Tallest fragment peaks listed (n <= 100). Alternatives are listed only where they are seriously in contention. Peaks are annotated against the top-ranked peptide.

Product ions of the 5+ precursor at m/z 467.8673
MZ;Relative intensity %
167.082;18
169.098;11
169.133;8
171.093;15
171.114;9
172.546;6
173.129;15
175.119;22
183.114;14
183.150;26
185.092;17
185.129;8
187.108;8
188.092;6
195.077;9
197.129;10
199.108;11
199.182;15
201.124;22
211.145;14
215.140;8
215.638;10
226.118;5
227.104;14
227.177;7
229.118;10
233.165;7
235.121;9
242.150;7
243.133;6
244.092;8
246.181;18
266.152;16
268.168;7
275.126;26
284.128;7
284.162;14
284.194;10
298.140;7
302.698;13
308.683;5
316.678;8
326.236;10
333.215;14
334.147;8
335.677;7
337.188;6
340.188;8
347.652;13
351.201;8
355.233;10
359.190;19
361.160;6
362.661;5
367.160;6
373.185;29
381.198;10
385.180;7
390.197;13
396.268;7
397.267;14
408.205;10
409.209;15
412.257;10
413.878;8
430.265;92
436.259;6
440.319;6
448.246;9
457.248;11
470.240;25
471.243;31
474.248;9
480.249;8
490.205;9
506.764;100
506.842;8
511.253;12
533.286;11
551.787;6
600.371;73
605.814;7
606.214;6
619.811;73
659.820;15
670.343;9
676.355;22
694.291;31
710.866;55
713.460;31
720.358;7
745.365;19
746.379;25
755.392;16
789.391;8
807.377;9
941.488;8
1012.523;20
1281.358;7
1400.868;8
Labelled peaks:
- y2 +VK, 246.181
- y3 +S, 333.215
- y4 +P, 430.265
- y4++, 215.638
- y6 +GL, 600.371
- y7 +I, 713.460
- b2 +HH, 275.126
- b4 +VH, 511.253
- b6 +PH, 745.365
- b6++, 373.185
- b8 +PV, 941.488
- b8++, 471.243
- b9 +A, 1012.523
- b9++, 506.764
- b11++ +PE, 619.811
- b12++ +L, 676.355
- b13+++ +S, 480.249
- b14++ +A, 755.392
- y4-H2O, 412.257
- b13-H2O++, 710.866
- b14-H2O++, 746.379
- internal PS-H2O, 167.082
- internal AP, 169.098
- internal PV-CO, 169.133
- internal VA, 171.114
- internal LS-CO, 173.129
- internal LS-H2O, 183.114
- internal LP-CO, 183.150
- internal PS, 185.092
- internal AL, 185.129
- internal SV, 187.108
- internal PV, 197.129
- internal PE-CO, 199.108
- internal LI-CO, 199.182
- internal LS, 201.124
- internal LP, 211.145
- internal EL-CO, 215.140
- internal PE, 227.104
- internal LI, 227.177
- internal HP, 235.121
- internal EL, 243.133
- internal PSV-H2O, 266.152
- internal PVA, 268.168
- internal PSV, 284.162
- internal APE, 298.140
- internal PEL, 340.188
- internal ALIG, 355.233
Suggested sequence: HHVHPHPVAPELSALIGLPSVK (near certain)
Modifications: none; Chemical formula: C108H171N31O27; Backbone bonds with an ion: 14 of 21; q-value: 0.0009

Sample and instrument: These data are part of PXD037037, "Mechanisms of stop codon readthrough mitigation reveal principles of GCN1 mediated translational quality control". The study covers Caenorhabditis elegans and Homo sapiens. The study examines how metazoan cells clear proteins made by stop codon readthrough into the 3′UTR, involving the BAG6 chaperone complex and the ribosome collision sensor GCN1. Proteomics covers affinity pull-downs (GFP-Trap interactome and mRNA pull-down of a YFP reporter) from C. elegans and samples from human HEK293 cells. The protease here was trypsin. These are HCD spectra acquired on Q Exactive HF.